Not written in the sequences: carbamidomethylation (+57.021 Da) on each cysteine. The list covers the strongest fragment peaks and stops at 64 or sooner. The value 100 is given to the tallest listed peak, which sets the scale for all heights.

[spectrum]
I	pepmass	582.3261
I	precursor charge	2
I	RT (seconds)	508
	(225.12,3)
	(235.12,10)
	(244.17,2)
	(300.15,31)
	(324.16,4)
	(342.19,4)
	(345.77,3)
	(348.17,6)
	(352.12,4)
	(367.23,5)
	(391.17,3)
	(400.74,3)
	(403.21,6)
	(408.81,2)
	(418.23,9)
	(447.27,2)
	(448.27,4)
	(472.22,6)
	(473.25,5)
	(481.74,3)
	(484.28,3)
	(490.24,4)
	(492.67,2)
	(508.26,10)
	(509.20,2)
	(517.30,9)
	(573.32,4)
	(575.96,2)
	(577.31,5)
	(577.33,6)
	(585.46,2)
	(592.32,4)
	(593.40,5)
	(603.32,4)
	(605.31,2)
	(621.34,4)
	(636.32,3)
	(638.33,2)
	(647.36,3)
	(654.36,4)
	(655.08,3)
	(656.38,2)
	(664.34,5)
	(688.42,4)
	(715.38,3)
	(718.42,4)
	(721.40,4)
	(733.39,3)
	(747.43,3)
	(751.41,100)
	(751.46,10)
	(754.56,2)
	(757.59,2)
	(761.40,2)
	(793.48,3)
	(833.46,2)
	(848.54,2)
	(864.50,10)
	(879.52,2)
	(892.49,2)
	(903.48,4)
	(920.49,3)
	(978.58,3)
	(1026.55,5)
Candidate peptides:
1. GELLPHVSSPK: 0.99
Formula: C52H86N14O16 | Theoretical neutral mass: 1162.6346 Da | Share of listed intensity explained: 55% | Bonds covered: 7 of 10 | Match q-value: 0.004 | Protein: WD repeat-containing protein 19 (Wdr19, Q3UGF1) | Location: 886-896 | Observed mass: 1162.638 Da | Termini: one end was not made by the enzyme | Order not fixed by the main ion series: G1-L3, P10-K11
Identified fragments: 235.12 internal PH; 244.17 y2; 300.15 b3; 418.23 y4; 447.27 internal LPHV; 508.26 internal PHVSS; 517.30 y5; 573.32 precursor-H2O^2+; 605.31 internal PHVSSP; 647.36 b6; 654.36 y6; 733.39 y7-H2O; 751.41 y7; 833.46 b8; 864.50 y8; 892.49 a9; 920.49 b9

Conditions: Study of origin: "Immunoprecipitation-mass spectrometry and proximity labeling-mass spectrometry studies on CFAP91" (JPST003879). Taxon: Mus musculus. Digestion protease: trypsin.